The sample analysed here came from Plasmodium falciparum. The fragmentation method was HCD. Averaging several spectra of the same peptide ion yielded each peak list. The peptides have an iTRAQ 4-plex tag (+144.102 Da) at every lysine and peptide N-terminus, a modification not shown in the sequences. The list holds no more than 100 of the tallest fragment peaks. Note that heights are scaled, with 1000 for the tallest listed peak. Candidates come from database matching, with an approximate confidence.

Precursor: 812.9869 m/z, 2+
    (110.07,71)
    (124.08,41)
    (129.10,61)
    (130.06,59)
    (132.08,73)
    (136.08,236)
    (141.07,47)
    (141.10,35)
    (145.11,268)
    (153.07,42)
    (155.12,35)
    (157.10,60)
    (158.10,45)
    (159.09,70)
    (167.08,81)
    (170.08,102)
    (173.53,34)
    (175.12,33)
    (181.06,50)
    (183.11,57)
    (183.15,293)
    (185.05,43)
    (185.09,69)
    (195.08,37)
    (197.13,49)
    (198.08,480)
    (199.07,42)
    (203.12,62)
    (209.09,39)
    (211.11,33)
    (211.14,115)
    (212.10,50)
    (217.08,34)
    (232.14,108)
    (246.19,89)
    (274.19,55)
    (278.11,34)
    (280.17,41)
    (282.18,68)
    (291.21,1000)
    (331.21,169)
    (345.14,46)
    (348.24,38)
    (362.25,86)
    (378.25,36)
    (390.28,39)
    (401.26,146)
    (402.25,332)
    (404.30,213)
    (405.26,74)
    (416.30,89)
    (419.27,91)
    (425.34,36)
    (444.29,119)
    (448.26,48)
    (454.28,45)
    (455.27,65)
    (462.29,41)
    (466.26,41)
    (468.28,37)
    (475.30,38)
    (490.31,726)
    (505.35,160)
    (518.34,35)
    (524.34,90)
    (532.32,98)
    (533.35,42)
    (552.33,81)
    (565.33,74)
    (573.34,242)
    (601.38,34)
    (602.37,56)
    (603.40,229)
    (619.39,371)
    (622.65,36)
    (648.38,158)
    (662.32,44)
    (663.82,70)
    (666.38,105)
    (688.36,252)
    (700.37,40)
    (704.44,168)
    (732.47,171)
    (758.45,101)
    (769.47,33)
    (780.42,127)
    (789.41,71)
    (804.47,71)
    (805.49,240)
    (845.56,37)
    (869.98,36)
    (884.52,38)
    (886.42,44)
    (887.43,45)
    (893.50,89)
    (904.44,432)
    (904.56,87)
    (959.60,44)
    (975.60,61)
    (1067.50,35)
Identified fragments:
291.21	y1
404.30	y2
505.35	y3
619.39	y4
732.47	y5
845.56	y6
959.60	y7
405.26	b2
552.33	b3
666.38	b4
780.42	b5
893.50	b6
274.19	y1-NH3
601.38	y4-H2O
602.37	y4-NH3
524.34	a3
804.47	parent-NH3 2+
145.11	tag ion
Assignment: LFFNNLINTIK
Confidence: very high, 99%
Modifications: only the fixed ones
Elemental formula: C72[13C]6H125N17[15N]2O18
Calculated monoisotopic mass: 1623.9592 Da
Protein match: Uncharacterized protein PF3D7_0210200 (PF3D7_0210200, O96185)
Location: 1948-1958
Taxon: Plasmodium falciparum
Order not shown by the fragments: L1-F2